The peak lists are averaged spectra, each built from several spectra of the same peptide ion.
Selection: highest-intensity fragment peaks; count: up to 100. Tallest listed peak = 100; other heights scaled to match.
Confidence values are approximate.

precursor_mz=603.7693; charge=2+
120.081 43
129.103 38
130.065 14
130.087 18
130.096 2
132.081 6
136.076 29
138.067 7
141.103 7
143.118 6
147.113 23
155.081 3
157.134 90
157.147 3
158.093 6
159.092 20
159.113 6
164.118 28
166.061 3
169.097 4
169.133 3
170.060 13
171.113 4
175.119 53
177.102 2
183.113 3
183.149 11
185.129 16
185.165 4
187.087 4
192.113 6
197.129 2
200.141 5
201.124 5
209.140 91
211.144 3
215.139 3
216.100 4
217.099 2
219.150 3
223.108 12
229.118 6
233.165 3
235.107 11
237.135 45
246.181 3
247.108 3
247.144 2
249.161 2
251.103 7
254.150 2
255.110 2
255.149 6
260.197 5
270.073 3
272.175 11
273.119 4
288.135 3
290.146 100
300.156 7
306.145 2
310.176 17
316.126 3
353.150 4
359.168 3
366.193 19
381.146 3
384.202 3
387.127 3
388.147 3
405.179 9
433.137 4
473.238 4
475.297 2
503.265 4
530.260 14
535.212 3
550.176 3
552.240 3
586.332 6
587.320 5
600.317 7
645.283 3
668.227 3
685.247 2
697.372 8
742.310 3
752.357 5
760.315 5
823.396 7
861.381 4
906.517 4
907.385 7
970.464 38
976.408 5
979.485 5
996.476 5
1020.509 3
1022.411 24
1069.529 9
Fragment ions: y1 +K at 147.11; y2 +Y at 310.18; y3 +Y at 473.24; y4 +G at 530.26; y5 +D at 645.28; y6 +S[Formyl] at 760.32; y7 +F at 907.39; y8 +D at 1022.41; b2 +AI at 185.13; b3 +D at 300.16; y1-H2O at 129.10; y1-NH3 at 130.09; y6-H2O at 742.31; a2 at 157.13; Imm-F at 120.08; Imm-Y at 136.08
Candidate: AIDFS[Formyl]DGYYK (near certain, 99%)
Theoretical neutral mass: 1205.5241 Da
Bonds covered: 8 of 9
Protein: Glutamine-binding periplasmic protein (glnH, P0AEQ3)
Protein's organism: Escherichia coli

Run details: The sample was sourced from Escherichia coli. Fragmented using HCD.